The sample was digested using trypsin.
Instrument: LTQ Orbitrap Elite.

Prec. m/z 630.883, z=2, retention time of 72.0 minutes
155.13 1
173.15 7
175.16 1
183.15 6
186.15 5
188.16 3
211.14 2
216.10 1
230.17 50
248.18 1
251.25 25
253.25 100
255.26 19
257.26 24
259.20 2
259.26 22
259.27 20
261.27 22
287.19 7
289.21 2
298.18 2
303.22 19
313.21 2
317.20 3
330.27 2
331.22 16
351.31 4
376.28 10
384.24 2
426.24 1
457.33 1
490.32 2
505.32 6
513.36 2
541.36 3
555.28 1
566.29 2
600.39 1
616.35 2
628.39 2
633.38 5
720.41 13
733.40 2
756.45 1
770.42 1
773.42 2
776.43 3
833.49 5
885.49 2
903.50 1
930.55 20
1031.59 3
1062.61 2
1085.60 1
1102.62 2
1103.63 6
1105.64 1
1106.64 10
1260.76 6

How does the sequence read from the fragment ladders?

In neutral form, the 2+ precursor at m/z 630.883 has a mass of 1259.751 Da.

y ladder, starting at 19.018 for water plus a proton, read from the C-terminus:
y1 376.28: +357.26 = K(+229.16)
y2 505.32: +129.04 = E
y3 633.38: +128.06 = Q
y4 720.41: +87.03 = S
y5 833.49: +113.08 = L/I
y6 930.55: +97.06 = P
Subtract the last y ion from the whole peptide (MH+): 330.21 = T with the terminal +229.16

b ladder, read from the N-terminal end, beginning with a proton (1.007):
b1 331.22: +330.21 = T with the terminal +229.16
b3 541.36: +210.14 = a gap that could be L/I + P
b4 628.39: +87.03 = S
b5 756.45: +128.06 = Q
b6 885.49: +129.04 = E
Final b -> MH+ less water: 357.26 = K(+229.16)

We match the spectrum to (+229.16)-TPLSQEK(+229.16), calculated mass 1259.749 Da. The masses do not tell L from I, so that choice is not read from the ladders.

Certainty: secure
Matched peaks: 230.17 (tag ion), 298.18 (int PLS), 303.22 (a1), 331.22 (b1), 376.28 (y1), 426.24 (int PLSQ), 505.32 (y2), 513.36 (a3), 541.36 (b3), 555.28 (int PLSQE), 600.39 (a4), 616.35 (y3-NH3), 628.39 (b4), 633.38 (y3), 720.41 (y4), 756.45 (b5), 833.49 (y5), 885.49 (b6), 930.55 (y6), 1260.76 (precursor)